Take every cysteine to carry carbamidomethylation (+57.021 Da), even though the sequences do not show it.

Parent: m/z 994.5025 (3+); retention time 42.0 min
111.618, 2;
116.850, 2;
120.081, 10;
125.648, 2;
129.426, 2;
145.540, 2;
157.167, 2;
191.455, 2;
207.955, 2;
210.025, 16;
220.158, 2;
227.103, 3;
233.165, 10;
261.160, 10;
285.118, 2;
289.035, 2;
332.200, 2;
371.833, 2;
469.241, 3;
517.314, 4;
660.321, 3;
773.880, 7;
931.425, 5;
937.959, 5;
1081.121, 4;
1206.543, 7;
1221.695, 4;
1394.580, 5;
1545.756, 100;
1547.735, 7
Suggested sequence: FLAGGVNTSFIDTIPELFQFHETQNR
Conf.: 90%
Molecular formula: C136H201N35O41; Theoretical neutral mass: 2980.4719 Da; Error: +4.6 ppm; Explained intensity: 68%; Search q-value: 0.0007; Neutral mass: 2980.486 Da; Residues whose order the peaks leave open: F1-L2, G4-I11, D12-I14, P15-E16, F18-Q19, F20-R26
Peak assignments:
y12: 1545.756
imm(F): 120.081
b2: 261.160
a2: 233.165
y9: 1206.543
y15^2+: 937.959
y7: 931.425
y10^2+: 660.321
internal-PE: 227.103
b3: 332.200

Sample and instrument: Origin (species): Acanthamoeba castellanii str. Neff. The sample: strain: Neff; material: purified mature cyst walls. The peptides come from proteins digested with trypsin.